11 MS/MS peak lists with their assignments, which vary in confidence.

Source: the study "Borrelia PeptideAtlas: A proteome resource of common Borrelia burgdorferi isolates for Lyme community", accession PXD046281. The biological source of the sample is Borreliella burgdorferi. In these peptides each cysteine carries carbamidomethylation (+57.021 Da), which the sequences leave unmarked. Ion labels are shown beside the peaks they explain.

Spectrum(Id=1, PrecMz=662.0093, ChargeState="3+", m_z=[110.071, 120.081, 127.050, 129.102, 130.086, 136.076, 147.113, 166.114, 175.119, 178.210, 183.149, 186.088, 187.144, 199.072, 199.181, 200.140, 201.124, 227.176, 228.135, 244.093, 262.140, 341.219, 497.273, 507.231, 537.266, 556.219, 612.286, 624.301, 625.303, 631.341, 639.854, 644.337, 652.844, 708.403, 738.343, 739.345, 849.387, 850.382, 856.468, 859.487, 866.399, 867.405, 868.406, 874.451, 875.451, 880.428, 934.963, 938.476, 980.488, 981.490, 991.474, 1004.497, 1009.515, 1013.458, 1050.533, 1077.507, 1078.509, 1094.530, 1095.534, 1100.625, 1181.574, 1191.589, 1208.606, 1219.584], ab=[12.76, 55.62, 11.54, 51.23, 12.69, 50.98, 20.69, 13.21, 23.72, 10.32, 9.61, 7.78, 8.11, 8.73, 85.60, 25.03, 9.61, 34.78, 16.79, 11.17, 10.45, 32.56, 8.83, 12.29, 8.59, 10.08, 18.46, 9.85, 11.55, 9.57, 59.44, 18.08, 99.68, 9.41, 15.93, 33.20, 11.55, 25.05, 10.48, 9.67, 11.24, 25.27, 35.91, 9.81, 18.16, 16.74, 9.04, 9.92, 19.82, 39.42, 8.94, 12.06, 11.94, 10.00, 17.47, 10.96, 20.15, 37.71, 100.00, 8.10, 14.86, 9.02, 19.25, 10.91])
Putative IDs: not identified

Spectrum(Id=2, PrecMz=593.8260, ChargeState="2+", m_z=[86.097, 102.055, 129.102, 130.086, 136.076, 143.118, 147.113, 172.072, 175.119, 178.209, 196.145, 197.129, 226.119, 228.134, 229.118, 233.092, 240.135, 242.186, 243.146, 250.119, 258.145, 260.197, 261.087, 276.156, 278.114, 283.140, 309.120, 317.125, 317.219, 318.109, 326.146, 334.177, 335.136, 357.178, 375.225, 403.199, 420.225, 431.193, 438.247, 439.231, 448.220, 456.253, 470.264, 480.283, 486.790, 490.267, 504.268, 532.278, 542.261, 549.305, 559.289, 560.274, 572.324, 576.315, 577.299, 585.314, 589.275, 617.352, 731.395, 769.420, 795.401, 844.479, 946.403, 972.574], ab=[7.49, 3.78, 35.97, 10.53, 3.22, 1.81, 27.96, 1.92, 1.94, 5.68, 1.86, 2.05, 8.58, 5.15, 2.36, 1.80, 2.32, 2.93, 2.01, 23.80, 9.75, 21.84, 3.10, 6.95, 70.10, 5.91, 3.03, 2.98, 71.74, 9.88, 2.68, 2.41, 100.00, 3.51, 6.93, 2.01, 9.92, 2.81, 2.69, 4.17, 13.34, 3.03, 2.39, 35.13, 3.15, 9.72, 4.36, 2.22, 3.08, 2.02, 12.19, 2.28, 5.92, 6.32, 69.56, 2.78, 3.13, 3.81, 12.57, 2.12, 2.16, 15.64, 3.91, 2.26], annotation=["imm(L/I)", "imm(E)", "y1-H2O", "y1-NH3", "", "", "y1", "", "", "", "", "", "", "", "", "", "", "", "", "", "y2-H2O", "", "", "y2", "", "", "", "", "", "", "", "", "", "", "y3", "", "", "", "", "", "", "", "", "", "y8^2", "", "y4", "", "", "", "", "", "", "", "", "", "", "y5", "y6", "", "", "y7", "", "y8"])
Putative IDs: {"(+42.01)-GN(+0.98)KLNLEVEK": 0.65, "(+42.01)-GNKLNLEVEK with an M+1 precursor": 0.20}
The 1 Da shift has two readings: isotope or deamidation.

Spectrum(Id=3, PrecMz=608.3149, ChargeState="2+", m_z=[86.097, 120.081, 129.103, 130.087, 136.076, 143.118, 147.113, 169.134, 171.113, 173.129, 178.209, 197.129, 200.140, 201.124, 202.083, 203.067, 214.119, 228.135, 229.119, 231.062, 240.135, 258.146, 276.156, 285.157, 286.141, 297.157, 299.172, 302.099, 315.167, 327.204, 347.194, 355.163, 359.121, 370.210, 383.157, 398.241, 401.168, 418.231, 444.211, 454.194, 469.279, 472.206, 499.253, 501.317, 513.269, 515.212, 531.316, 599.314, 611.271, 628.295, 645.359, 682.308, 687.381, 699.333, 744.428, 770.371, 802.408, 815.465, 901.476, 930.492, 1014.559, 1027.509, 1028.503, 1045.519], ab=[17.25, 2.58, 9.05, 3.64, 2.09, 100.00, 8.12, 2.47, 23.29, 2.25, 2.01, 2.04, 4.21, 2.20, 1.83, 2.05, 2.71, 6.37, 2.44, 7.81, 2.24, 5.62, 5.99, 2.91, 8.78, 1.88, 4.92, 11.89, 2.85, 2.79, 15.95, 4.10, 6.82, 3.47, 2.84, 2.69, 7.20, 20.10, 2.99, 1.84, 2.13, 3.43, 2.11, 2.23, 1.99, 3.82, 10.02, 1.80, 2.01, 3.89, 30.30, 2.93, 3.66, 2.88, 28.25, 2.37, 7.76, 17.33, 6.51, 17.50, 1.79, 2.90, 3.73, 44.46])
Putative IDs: unknown

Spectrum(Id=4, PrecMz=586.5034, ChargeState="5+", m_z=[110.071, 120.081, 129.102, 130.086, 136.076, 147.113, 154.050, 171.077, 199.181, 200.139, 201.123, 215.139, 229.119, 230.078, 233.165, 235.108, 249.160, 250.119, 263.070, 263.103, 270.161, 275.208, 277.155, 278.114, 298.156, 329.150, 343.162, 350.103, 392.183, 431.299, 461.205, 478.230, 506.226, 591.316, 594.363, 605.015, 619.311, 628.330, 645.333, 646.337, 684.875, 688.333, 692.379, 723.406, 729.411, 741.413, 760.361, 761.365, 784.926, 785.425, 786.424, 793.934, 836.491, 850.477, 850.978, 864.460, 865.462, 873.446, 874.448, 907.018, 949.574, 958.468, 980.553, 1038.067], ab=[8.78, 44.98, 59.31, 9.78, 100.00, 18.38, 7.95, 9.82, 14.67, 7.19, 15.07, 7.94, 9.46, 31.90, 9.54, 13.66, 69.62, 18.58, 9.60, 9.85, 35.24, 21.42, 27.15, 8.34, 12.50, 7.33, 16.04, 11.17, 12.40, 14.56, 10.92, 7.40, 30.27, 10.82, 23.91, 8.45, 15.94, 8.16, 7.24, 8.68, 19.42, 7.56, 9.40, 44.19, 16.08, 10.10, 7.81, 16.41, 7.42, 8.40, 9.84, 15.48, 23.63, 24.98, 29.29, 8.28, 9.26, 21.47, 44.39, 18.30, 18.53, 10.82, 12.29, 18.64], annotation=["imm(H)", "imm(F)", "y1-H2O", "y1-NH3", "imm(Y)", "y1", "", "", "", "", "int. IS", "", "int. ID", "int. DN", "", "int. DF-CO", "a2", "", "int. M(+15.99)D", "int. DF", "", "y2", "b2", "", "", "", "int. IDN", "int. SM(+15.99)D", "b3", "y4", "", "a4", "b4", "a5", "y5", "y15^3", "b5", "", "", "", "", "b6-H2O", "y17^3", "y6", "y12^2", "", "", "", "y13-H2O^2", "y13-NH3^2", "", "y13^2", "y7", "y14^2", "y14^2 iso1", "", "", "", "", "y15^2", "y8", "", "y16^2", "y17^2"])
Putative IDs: {"YIDNISM(+15.99)DFILEHDKQLIEYGVKK with an M+1 precursor": 0.99}

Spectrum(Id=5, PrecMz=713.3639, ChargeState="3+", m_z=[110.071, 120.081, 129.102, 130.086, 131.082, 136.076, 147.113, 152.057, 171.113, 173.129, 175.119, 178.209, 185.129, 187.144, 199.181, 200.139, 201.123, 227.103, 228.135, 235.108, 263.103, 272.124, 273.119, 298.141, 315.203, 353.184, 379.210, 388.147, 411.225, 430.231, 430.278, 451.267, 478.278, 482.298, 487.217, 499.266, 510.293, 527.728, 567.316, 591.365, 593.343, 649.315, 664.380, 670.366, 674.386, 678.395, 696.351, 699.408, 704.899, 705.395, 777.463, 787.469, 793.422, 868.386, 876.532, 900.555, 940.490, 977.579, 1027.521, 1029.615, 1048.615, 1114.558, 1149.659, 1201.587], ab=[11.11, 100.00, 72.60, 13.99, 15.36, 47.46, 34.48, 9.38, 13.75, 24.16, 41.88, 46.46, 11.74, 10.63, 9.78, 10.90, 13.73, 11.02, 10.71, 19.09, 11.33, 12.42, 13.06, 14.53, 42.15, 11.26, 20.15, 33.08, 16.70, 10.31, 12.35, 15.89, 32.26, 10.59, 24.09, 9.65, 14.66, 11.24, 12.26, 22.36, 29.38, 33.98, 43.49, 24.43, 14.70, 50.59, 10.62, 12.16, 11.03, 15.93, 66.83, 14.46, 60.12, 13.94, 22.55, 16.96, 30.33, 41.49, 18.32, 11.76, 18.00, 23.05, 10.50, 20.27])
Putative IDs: unassigned

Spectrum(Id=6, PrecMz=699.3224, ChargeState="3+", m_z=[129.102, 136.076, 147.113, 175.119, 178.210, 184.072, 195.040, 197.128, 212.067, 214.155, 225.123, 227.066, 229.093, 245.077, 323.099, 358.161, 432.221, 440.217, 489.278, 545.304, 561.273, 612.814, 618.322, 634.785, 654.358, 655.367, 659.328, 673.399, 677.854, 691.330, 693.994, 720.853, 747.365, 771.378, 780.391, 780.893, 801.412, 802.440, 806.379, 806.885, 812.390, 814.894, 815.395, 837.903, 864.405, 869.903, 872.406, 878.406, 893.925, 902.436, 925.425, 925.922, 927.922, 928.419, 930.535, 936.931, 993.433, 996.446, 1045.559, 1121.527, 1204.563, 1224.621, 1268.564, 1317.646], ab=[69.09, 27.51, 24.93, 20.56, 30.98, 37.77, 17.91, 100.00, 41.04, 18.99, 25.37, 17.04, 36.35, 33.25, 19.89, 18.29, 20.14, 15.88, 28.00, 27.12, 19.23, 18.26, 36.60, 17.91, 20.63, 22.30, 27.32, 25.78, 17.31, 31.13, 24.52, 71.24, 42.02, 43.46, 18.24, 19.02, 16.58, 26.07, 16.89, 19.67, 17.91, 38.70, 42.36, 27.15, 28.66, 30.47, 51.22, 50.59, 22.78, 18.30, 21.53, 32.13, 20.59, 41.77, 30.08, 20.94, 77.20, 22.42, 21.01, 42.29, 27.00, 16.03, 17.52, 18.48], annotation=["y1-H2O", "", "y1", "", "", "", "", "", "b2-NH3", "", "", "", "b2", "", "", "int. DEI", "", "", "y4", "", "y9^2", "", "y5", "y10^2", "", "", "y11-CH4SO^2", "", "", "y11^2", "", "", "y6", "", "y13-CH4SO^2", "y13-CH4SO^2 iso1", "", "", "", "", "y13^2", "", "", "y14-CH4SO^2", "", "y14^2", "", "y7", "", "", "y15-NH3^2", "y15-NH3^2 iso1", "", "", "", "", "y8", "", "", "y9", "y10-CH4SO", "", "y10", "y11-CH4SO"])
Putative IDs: {"NNQDEILM(+15.99)KDMEEARDK with an M+1 precursor": 0.99}

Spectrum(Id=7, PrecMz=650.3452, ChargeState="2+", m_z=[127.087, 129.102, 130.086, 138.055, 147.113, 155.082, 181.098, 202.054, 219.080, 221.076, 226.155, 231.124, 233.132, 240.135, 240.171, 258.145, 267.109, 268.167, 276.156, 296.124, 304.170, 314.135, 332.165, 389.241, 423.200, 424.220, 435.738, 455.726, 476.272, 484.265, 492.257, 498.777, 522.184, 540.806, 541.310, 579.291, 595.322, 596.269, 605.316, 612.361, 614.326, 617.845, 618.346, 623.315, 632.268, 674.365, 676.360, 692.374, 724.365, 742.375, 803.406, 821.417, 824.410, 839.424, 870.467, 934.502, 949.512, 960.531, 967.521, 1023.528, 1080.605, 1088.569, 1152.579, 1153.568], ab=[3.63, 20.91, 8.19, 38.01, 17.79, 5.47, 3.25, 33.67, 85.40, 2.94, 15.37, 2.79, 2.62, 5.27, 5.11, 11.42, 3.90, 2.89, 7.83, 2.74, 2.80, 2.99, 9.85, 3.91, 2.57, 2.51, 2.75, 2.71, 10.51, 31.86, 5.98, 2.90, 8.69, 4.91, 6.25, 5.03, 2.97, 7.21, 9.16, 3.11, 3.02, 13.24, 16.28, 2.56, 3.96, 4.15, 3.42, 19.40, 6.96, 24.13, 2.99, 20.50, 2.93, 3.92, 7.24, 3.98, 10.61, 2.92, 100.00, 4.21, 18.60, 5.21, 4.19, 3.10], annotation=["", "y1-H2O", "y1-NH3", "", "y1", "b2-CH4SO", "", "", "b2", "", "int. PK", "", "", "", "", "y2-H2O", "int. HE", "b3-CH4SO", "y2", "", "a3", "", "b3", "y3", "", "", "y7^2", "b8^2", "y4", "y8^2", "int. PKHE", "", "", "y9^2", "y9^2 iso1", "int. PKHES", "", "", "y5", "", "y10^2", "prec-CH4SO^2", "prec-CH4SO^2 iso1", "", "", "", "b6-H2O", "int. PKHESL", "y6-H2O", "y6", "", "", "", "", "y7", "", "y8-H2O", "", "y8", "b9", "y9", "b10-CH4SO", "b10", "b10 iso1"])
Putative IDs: {"AM(+15.99)IPKHESLEK with an M+1 precursor": 0.99}

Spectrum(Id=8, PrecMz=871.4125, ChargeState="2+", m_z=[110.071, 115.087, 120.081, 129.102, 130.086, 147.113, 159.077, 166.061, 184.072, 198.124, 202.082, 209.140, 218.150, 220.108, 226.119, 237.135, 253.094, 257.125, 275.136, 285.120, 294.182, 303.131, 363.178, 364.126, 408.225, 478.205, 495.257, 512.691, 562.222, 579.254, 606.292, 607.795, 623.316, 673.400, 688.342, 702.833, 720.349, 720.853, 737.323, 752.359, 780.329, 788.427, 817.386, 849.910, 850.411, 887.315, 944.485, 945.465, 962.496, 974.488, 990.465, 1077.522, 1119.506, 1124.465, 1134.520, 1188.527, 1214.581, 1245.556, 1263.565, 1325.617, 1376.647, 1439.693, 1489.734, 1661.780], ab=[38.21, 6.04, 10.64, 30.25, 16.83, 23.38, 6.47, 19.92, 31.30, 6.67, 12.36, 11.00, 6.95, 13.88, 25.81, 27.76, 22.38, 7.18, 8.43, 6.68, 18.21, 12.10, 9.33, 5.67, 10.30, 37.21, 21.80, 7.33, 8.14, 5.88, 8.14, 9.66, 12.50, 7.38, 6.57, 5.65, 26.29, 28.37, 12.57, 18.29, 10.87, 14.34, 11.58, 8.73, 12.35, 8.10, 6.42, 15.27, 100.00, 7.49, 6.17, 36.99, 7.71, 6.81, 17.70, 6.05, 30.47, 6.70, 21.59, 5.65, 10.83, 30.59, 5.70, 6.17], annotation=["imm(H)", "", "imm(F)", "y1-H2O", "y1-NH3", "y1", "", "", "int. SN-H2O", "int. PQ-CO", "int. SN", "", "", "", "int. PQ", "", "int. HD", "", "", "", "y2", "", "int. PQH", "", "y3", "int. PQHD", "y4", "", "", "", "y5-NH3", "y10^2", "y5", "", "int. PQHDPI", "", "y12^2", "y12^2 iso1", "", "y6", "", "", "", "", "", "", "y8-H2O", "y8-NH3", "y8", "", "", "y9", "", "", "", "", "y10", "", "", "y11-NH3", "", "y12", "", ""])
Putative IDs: {"(+42.01)-SATPQHDPIEQSNFK with an M+1 precursor": 0.98}

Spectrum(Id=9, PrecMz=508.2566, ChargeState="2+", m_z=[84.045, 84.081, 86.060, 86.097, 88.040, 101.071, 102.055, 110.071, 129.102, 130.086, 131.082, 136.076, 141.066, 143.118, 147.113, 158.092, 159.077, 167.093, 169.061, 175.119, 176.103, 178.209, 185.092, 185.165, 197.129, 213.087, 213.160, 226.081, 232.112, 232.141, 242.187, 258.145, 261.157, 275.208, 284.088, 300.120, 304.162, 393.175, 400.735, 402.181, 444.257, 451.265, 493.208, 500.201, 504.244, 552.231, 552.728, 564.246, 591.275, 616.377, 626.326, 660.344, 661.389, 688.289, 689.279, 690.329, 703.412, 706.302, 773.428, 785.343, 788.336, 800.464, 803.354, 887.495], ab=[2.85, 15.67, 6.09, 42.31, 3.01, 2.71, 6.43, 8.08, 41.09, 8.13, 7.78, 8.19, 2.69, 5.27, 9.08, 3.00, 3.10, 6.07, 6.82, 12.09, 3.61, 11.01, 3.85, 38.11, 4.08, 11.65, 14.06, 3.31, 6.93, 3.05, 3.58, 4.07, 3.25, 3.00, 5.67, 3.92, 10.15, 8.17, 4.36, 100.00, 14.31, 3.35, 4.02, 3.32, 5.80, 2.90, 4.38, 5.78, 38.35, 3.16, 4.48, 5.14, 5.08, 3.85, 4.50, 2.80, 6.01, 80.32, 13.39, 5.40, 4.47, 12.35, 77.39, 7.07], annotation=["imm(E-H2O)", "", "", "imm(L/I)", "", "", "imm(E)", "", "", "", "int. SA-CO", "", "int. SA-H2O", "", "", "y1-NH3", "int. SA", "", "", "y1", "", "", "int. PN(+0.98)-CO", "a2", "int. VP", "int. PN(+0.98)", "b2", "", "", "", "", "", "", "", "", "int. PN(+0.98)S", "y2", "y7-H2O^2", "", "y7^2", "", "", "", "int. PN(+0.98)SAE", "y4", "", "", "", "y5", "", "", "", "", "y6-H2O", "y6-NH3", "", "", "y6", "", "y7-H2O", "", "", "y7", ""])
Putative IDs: {"IVPN(+0.98)SAEER": 0.99}

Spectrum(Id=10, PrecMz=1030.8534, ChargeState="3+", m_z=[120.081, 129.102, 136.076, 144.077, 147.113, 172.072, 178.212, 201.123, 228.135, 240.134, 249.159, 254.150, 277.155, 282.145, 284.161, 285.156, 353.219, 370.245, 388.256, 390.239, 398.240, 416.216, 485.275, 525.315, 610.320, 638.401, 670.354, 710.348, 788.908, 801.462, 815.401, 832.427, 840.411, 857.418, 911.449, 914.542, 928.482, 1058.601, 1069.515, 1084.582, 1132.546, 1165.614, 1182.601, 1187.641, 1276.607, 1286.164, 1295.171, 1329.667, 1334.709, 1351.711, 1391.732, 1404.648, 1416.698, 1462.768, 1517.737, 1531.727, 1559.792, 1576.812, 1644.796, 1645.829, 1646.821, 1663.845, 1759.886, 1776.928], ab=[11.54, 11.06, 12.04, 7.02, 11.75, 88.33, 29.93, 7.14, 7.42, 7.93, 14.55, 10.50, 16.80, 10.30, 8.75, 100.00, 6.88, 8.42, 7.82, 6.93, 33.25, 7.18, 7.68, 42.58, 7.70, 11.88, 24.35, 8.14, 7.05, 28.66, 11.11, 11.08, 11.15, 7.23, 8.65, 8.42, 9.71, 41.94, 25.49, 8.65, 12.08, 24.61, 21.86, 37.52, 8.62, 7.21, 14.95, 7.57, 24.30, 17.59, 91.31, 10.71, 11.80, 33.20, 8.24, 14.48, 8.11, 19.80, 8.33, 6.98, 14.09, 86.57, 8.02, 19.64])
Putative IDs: no reliable match

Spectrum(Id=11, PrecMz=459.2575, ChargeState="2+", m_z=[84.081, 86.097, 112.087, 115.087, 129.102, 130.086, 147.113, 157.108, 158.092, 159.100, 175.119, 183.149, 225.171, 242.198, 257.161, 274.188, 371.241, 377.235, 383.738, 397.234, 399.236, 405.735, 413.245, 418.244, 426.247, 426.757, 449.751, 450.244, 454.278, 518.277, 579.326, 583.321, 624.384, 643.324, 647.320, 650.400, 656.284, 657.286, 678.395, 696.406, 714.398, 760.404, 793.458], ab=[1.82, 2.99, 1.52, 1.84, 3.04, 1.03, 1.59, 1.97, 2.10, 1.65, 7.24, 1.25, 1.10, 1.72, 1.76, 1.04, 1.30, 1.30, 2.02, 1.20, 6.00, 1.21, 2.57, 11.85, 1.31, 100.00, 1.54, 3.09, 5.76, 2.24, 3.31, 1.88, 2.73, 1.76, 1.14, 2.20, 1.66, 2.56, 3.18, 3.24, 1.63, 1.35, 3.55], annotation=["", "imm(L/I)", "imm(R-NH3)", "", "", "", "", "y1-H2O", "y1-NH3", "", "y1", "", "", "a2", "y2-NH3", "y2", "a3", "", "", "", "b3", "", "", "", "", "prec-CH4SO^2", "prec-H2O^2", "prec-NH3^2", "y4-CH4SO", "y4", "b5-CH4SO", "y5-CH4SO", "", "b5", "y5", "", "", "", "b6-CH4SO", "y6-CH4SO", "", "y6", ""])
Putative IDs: {"RIEPM(+15.99)VR with an M+1 precursor": 0.99}